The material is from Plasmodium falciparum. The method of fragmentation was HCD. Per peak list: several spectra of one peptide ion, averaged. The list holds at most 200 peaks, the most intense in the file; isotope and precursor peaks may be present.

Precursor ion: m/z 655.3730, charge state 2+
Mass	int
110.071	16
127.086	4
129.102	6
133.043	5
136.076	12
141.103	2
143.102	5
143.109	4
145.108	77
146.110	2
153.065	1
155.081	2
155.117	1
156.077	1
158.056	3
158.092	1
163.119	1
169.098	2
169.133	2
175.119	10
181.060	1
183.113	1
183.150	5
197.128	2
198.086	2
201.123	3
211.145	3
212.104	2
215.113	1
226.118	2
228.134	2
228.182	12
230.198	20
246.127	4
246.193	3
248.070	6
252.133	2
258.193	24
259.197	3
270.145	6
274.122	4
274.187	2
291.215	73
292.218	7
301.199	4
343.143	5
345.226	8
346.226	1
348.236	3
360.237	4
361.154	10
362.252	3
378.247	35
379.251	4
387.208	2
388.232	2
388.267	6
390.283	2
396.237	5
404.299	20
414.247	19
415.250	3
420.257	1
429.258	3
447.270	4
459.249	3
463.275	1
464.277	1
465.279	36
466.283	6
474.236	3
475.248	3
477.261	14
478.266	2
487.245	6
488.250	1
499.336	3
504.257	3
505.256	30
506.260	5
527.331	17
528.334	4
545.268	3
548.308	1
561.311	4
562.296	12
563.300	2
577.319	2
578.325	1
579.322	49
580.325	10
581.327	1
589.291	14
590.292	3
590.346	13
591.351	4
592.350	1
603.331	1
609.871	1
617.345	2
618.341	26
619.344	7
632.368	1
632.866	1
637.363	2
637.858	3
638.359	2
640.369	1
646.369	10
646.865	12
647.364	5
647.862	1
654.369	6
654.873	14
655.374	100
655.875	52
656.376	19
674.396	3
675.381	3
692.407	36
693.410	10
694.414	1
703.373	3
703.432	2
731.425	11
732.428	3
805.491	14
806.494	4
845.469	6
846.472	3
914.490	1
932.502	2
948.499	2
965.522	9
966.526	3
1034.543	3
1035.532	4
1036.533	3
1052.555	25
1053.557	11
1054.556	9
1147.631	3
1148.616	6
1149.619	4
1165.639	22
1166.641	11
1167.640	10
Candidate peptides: {"[+144.1021]-LSC[+57.0215]LLNSSK[+144.1021]": "very high"}
Modified residues: an iTRAQ 4-plex tag on the N-terminus, carbamidomethylation on C3 and an iTRAQ 4-plex tag on K9
Theoretical neutral mass: 1308.7315 Da
Cleavages seen: 8 of 8
Order not fixed by the main ion series: none
Ions assigned:
- y1, 291.215
- y2, 378.247
- y3, 465.279
- y4, 579.322
- y5, 692.407
- y6, 805.491
- y7, 965.522
- y8, 1052.555
- b1, 258.193
- b2, 345.226
- b3, 505.256
- b4, 618.341
- b5, 731.425
- b6, 845.469
- b7, 932.502
- y1-NH3, 274.187
- y2-H2O, 360.237
- y3-H2O, 447.270
- y4-H2O, 561.311
- y4-NH3, 562.296
- y5-H2O, 674.396
- y5-NH3, 675.381
- y7-NH3, 948.499
- y8-H2O, 1034.543
- y8-NH3, 1035.532
- b3-H2O, 487.245
- b7-H2O, 914.490
- a1, 230.198
- a3, 477.261
- a4, 590.346
- a5, 703.432
- prec-H2O²⁺, 646.369
- prec-NH3²⁺, 646.865
- prec²⁺, 655.374
- LN internal, 228.134
- C[+57.0215]L-CO internal, 246.127
- SC[+57.0215] internal, 248.070
- C[+57.0215]L internal, 274.122
- SC[+57.0215]L-H2O internal, 343.143
- SC[+57.0215]L internal, 361.154
- C[+57.0215]LL internal, 387.208
- SC[+57.0215]LL internal, 474.236
- Imm-C(cam), 133.043
- cleaved tag, 145.108
- cleaved tag M+1, 146.110
- b1 M+1, 259.197
- y1 M+1, 292.218
- b2 M+1, 346.226
- y2 M+1, 379.251
- y3 M+1, 466.283
- a3 M+1, 478.266
- b3-H2O M+1, 488.250
- b3 M+1, 506.260
- y4-NH3 M+1, 563.300
- y4 M+1, 580.325
- y4 M+2, 581.327
- a4 M+1, 591.351
- a4 M+2, 592.350
- b4 M+1, 619.344
- prec-NH3²⁺ M+1, 647.364
- prec-NH3²⁺ M+2, 647.862
- prec²⁺ M+1, 655.875
- prec²⁺ M+2, 656.376
- y5 M+1, 693.410
- y5 M+2, 694.414
- b5 M+1, 732.428
- y6 M+1, 806.494
- b6 M+1, 846.472
- y7 M+1, 966.526
- y8-NH3 M+1, 1036.533
- y8 M+1, 1053.557
- y8 M+2, 1054.556